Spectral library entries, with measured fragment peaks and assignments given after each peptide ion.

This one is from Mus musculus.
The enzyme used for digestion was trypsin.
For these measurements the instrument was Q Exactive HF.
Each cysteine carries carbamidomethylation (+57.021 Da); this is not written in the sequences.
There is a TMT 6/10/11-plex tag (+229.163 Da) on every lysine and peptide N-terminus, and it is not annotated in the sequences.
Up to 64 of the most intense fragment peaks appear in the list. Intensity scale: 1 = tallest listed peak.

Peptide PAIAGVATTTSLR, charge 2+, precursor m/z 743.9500
110.07 | 0.051
112.09 | 0.027 Imm-R-NH3
120.08 | 0.027
158.09 | 0.058 y1-NH3
169.10 | 0.028
173.13 | 0.041
173.15 | 0.066
175.12 | 0.222 y1
176.16 | 0.077
183.15 | 0.031
185.09 | 0.037
186.15 | 0.067
188.16 | 0.105
201.12 | 0.029
229.17 | 0.030
230.17 | 1.000 whole tag
248.18 | 0.032
271.18 | 0.033 y2-NH3
273.21 | 0.028
288.20 | 0.031 y2
315.26 | 0.033
330.23 | 0.038
343.25 | 0.032
358.23 | 0.105
369.74 | 0.031
370.27 | 0.131 a2
376.28 | 0.188
398.26 | 0.276 b2
433.30 | 0.109
471.31 | 0.042
473.33 | 0.050
476.28 | 0.031 y4
483.35 | 0.080 a3
511.34 | 0.162 b3
534.35 | 0.163
534.86 | 0.033
569.88 | 0.033
570.38 | 0.071
580.84 | 0.034 y12^2
581.34 | 0.035 y12^2 M+1
582.38 | 0.084 b4
639.40 | 0.185 b5
647.43 | 0.056
710.48 | 0.042 a6
726.48 | 0.035
738.47 | 0.136 b6
749.42 | 0.039 y7
809.51 | 0.088 b7
905.51 | 0.091 y9
910.56 | 0.031 b8
951.52 | 0.030
976.54 | 0.136 y10
1089.63 | 0.060 y11
1160.67 | 0.056 y12
1257.72 | 0.120
1285.73 | 0.035
1287.75 | 0.027
1311.74 | 0.038
1312.74 | 0.040
1314.74 | 0.035
1328.76 | 0.090
1329.76 | 0.186
1331.76 | 0.117
1332.76 | 0.136
Confidence: 99%